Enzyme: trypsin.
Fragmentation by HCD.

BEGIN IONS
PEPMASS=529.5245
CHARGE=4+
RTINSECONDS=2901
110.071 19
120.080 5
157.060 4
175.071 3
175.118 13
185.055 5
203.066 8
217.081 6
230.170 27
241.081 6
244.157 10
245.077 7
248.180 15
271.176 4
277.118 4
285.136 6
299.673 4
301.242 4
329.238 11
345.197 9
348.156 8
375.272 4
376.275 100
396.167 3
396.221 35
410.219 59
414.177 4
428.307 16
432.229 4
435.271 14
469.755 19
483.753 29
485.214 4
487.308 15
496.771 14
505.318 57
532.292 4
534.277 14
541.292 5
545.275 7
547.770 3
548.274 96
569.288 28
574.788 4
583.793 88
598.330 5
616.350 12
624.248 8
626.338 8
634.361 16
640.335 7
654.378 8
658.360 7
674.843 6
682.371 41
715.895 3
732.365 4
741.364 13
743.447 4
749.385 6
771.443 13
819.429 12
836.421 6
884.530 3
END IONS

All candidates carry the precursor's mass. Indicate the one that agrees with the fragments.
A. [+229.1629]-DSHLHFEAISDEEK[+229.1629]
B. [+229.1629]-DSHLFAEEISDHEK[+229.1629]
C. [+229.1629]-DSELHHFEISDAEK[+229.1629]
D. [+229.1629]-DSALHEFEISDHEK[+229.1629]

Option A: [+229.1629]-DSHLHFEAISDEEK[+229.1629]. b and y ions that find a matching peak: 16 for A, 6 for B, 5 for C and 5 for D.

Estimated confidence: 99%
Labelled peaks:
m/z 110.071: imm. H
m/z 120.080: imm. F
m/z 175.071: SD-CO internal
m/z 185.055: SD-H2O internal
m/z 203.066: SD internal
m/z 217.081: DE-CO internal
m/z 230.170: cleaved tag
m/z 244.157: y2-H2O++
m/z 245.077: DE internal
m/z 277.118: FE internal
m/z 285.136: HF internal
m/z 345.197: b1
m/z 348.156: FEA internal
m/z 376.275: y1
m/z 396.167: HFE-H2O internal
m/z 410.219: b5++
m/z 414.177: HFE internal
m/z 432.229: b2
m/z 483.753: b6++
m/z 485.214: HFEA internal
m/z 487.308: y2-H2O
m/z 505.318: y2
m/z 541.292: a3
m/z 548.274: b7++
m/z 569.288: b3
m/z 574.788: b8-H2O++
m/z 583.793: b8++
m/z 616.350: y3-H2O
m/z 634.361: y3
m/z 640.335: b9++
m/z 654.378: a4
m/z 674.843: b10-H2O++
m/z 682.371: b4
m/z 732.365: y4-NH3
m/z 741.364: b11++
m/z 749.385: y4
m/z 819.429: b5
m/z 836.421: y5